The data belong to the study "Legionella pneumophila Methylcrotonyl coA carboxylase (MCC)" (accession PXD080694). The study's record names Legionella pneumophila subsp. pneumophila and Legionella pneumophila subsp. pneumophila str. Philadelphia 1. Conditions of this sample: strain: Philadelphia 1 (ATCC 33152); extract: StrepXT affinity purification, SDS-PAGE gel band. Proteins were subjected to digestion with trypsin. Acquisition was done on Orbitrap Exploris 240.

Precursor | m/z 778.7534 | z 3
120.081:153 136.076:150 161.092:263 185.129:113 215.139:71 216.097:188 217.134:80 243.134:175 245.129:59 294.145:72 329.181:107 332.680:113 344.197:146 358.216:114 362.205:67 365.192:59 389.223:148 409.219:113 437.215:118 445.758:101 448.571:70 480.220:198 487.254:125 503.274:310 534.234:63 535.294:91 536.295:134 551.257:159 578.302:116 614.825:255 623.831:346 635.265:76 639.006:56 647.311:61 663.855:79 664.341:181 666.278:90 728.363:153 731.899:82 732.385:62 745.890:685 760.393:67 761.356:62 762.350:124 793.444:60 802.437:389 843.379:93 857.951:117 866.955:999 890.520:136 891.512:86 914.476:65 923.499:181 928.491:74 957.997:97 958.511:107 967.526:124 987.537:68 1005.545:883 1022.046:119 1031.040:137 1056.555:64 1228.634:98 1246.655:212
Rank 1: ERLHQLLDPGSPFLELSQLAA (prob. 99%)
Mods: none | Calculated monoisotopic mass: 2333.2379 Da | Share of listed intensity explained: 69% | Bond coverage: 12 of 20 | Protein: Propionyl CoA carboxylase beta subunit (lpg1827, Q5ZUH1) | Stretches of unproven order: E1-H4, P9-S11, P12-F13, S17-Q18
Fragment assignments:
- 120.081: imm. F
- 161.092: y2
- 185.129: int LA
- 215.139: int LE-CO
- 216.097: int SQ
- 217.134: int PF-CO
- 243.134: int LE
- 245.129: int PF
- 329.181: int LSQ
- 332.680: b5++
- 389.223: b6++
- 445.758: b7++
- 487.254: int PFLE
- 503.274: b8++
- 536.295: b4
- 614.825: b11-H2O++
- 623.831: b11++
- 745.890: b13++
- 802.437: b14++
- 857.951: b15-H2O++
- 866.955: b15++
- 890.520: b7
- 923.499: b16++
- 957.997: b17-H2O++
- 958.511: b17-NH3++
- 987.537: b8-H2O
- 1005.545: b8
- 1022.046: b18-H2O++
- 1031.040: b18++
- 1228.634: b11-H2O
- 1246.655: b11